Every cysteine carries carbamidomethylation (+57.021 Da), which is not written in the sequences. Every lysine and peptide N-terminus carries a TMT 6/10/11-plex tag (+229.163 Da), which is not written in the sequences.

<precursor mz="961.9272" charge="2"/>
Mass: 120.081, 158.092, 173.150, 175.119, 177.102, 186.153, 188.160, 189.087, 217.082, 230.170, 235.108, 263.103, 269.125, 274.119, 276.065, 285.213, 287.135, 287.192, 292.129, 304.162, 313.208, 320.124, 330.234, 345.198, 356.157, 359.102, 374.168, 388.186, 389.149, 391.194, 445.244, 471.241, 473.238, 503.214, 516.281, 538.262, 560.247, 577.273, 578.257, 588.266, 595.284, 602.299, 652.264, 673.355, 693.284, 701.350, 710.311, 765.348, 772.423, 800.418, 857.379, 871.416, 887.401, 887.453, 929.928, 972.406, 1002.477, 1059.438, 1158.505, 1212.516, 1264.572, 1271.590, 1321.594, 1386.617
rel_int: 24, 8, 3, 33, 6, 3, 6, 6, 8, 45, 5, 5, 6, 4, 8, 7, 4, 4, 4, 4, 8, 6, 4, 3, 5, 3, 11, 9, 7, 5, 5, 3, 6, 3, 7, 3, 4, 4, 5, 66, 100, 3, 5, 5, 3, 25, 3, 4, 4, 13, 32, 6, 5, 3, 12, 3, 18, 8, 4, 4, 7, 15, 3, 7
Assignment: M(+15.99)CDLVSDFDGFSER (near certain, 99%)
Molecular formula: C78[13C]4H124N19[15N]O29S2; Calculated monoisotopic mass: 1921.8389 Da; Matched intensity: 82%; From protein: Adenylosuccinate synthetase isozyme 2 (Adss2, A6JGD7); Residues: 181-194; Taxon: Rattus norvegicus; Neutral mass: 1921.840 Da; Order not shown by the fragments: M1-C2
Fragment annotation: 175.12 is y1, 304.16 is y2, 391.19 is y3, 538.26 is y4, 595.28 is y5, 710.31 is y6, 857.38 is y7, 972.41 is y8, 1059.44 is y9, 1158.51 is y10, 1271.59 is y11, 1386.62 is y12, 652.26 is b3, 765.35 is b4, 158.09 is y1-NH3, 287.14 is y2-NH3, 374.17 is y3-NH3, 577.27 is y5-H2O, 578.26 is y5-NH3, 693.28 is y6-NH3, 473.24 is b2-CH4SO, 588.27 is b3-CH4SO, 701.35 is b4-CH4SO, 800.42 is b5-CH4SO, 887.45 is b6-CH4SO, 1002.48 is b7-CH4SO, 1264.57 is b9-CH4SO, 1321.59 is b10-CH4SO, 929.93 is prec-CH4SO++, 189.09 is int(SE-CO), 217.08 is int(SE), 235.11 is int(FS), 263.10 is int(DF), 274.12 is int(GFS-H2O), 276.07 is int(CD), 292.13 is int(GFS), 320.12 is int(FDG), 389.15 is int(CDL), 120.08 is imm(F), 230.17 is cleaved tag

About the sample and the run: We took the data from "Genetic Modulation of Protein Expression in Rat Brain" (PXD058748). The material is from Rattus norvegicus. Sample conditions: material: whole brain. The protease used was trypsin. How were the spectra acquired? On Orbitrap Fusion, using HCD.